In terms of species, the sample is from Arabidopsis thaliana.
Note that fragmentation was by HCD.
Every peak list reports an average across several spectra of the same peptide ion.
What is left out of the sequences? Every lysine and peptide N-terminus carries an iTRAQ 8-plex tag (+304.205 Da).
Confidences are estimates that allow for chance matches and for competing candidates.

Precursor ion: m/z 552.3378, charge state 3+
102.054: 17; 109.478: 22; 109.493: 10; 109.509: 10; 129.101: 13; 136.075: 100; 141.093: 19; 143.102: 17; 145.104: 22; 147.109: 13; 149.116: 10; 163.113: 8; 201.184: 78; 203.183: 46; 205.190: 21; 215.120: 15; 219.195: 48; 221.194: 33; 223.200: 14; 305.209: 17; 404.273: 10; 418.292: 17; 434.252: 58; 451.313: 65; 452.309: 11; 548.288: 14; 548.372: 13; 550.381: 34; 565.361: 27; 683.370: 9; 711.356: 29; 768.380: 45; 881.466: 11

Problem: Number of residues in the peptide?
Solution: Peptide length = 10 residues.

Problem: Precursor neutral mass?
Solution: 1653.992 Da, the result of (m/z minus 1.00728) times 3.

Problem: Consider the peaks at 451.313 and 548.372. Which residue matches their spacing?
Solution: Spacing 97.059 -> proline (P), residue mass 97.053.

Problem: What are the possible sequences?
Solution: EGGYGLIIPK
P(correct): 0.99

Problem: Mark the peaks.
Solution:
mz,ion
451.313,y1
548.372,y2
434.252,b1
548.288,b3
711.356,b4
768.380,b5
881.466,b6
683.370,a4
102.054,E immonium
136.075,Y immonium
305.209,intact tag
452.309,y1 iso1

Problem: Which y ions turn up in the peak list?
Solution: y1 and y2.